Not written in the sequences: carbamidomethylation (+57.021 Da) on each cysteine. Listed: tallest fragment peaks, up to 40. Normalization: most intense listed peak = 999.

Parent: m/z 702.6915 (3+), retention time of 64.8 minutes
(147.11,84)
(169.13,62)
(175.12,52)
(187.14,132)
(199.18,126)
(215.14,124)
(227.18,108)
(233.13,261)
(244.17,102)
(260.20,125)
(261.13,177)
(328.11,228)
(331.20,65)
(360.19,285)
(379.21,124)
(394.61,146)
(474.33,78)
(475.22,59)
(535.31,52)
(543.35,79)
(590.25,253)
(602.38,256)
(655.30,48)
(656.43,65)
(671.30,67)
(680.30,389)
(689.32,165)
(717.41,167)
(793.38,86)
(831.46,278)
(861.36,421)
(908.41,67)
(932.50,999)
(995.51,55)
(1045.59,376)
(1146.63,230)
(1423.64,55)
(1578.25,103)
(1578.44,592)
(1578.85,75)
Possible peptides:
* M[Oxidation]LVDDVGDVTITNDGATILK (firm, 99%)
Calculated monoisotopic mass: 2105.0562 Da
Error: -1.7 ppm
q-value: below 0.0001
Order taken from the database: M1-L2, G7-D8, G15-A16
Annotation:
  147.11 y1
  187.14 y3^2+
  199.18 int IL-28
  215.14 int TI
  227.18 int IL
  233.13 a2
  260.20 y2
  261.13 b2
  360.19 b3
  474.33 y4
  475.22 b4
  590.25 b5
  602.38 y6
  671.30 b6-18
  689.32 b6
  717.41 y7
  831.46 y8
  861.36 b8
  932.50 y9
  1045.59 y10
  1146.63 y11

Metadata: The material is from Schistosoma mansoni. The digesting enzyme was trypsin. The experiment used Q Exactive HF as its mass spectrometer.